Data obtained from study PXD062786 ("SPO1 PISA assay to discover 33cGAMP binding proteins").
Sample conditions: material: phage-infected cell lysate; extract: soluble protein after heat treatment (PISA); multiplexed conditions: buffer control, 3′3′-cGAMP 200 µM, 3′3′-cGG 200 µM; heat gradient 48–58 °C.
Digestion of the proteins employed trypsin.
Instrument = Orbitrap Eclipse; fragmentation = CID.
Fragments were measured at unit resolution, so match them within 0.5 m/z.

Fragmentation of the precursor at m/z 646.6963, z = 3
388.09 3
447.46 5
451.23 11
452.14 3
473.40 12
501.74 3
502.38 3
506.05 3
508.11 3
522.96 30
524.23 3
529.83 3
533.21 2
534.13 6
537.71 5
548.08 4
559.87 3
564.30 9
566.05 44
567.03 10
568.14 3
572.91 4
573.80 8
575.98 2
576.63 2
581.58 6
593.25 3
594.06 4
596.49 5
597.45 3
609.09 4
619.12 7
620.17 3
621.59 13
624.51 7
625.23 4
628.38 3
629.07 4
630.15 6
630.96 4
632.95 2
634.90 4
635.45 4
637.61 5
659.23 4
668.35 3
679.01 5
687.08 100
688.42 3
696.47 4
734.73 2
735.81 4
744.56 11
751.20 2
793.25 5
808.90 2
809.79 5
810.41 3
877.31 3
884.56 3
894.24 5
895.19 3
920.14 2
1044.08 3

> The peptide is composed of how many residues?
12 residues.

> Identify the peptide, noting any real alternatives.
(+304.21)-SNPNDLVTNIDK(+304.21) [0.99]

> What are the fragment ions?
451.23 is y1, 566.05 is y2, 793.25 is y4, 894.24 is y5, 506.05 is b2, 473.40 is b6^2, 522.96 is b7^2, 573.80 is b8^2, 687.08 is b10^2, 744.56 is b11^2, 564.30 is b8-18^2, 621.59 is b9-18^2 or b9-17^2, 452.14 is y1+i, 567.03 is y2+i, 895.19 is y5+i

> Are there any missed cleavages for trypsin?
No, none.

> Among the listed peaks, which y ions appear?
y1, y2, y4 and y5.